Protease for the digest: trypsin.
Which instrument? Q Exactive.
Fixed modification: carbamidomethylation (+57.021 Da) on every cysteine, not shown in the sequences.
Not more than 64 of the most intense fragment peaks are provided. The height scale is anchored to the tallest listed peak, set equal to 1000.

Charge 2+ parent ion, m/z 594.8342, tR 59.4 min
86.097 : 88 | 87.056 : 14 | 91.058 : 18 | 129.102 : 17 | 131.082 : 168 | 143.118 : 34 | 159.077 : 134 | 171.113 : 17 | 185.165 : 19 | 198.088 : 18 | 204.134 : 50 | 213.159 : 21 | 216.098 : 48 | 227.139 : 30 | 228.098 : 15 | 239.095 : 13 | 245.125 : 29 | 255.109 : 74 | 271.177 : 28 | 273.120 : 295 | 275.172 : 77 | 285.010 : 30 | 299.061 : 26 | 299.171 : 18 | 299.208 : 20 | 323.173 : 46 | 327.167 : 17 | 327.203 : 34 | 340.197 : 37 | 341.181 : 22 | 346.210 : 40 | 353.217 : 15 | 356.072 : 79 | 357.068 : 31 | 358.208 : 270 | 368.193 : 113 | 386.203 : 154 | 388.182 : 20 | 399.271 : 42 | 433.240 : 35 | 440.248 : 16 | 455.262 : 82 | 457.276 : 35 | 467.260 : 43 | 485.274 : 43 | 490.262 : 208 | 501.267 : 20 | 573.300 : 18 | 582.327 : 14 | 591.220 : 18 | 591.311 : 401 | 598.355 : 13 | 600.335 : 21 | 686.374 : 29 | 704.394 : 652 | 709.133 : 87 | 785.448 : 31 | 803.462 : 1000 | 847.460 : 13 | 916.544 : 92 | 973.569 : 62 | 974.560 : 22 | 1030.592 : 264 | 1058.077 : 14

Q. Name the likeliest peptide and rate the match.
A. SAGGIVLTGSAAGK
P(correct): 99%

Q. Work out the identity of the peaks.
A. 204.134: y2, 275.172: y3, 346.210: y4, 433.240: y5, 490.262: y6, 591.311: y7, 704.394: y8, 803.462: y9, 916.544: y10, 973.569: y11, 1030.592: y12, 159.077: b2, 216.098: b3, 273.120: b4, 386.203: b5, 485.274: b6, 598.355: b7, 129.102: y1-H2O, 573.300: y7-H2O, 785.448: y9-H2O, 198.088: b3-H2O, 255.109: b4-H2O, 368.193: b5-H2O, 467.260: b6-H2O, 131.082: a2, 245.125: a4, 358.208: a5, 457.276: a6, 143.118: int. GI-CO, 171.113: int. GI, 185.165: int. IV-CO, 213.159: int. IV, 299.171: int. AGGI, 327.203: int. GGIV, 86.097: L/I immonium

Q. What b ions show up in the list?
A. b2, b3, b4, b5, b6 and b7.

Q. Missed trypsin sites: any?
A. It has none.